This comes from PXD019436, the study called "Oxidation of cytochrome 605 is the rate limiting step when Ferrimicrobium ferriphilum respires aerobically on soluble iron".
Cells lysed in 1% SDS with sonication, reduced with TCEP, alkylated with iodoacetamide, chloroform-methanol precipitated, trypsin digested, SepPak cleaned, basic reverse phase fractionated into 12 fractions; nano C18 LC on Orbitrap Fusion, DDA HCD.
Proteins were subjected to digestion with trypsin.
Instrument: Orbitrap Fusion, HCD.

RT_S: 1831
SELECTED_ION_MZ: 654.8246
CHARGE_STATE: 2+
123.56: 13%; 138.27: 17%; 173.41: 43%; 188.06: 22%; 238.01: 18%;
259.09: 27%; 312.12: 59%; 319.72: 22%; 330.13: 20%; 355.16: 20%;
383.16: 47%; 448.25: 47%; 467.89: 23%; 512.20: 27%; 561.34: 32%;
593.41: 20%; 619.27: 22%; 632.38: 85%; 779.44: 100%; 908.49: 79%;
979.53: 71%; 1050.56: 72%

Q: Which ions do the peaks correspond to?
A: 448.25 (y4); 561.34 (y5); 632.38 (y6); 779.44 (y7); 908.49 (y8); 979.53 (y9); 1050.56 (y10); 259.09 (b2); 330.13 (b3); 312.12 (b3-H2O); 383.16 (b4-H2O); 512.20 (b5-H2O)

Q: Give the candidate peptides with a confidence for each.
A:
1) EQ[Deamidated]AAQ[Deamidated]FAITATR	0.98

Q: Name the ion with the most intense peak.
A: The peak at m/z 779.44 is y7: the last 7 residues (FAITATR), charge 1+.